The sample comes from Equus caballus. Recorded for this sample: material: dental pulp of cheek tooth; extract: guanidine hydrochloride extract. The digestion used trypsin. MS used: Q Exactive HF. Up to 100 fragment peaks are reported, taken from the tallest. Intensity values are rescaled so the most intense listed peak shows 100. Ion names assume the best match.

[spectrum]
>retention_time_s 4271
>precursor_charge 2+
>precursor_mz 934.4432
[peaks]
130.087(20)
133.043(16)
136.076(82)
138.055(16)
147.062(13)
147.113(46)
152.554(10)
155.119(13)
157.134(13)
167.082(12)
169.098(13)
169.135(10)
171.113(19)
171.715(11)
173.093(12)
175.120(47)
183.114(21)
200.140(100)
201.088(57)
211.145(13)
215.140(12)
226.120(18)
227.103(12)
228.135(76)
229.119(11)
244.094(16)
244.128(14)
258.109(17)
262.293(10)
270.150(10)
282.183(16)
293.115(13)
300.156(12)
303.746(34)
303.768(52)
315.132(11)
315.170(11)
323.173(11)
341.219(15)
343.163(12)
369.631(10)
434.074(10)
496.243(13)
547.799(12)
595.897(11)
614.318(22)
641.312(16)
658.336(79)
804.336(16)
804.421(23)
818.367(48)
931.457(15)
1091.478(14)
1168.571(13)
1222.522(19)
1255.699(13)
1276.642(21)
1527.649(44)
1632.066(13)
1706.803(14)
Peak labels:
133.043 C(cam) immonium
175.120 y1
200.140 a2
228.135 b2
341.219 b3
641.312 y6-NH3
658.336 y6
818.367 y7
931.457 y8
1091.478 y9
1222.522 y10
1527.649 y13
Plausible peptides:
1. NLIGTFMC[Carbamidomethyl]IC[Carbamidomethyl]PPGMTR (confidence 99%)
Modifications: carbamidomethylation on C8 and carbamidomethylation on C10; Elemental formula: C79H130N22O22S4; Explained intensity: 36%; Cleavages seen: 8 of 15; From protein: Fibrillin-2 (FBN2, F6ZXJ2); Residues the ladder does not order: N1-L2, G4-F6, P11-T15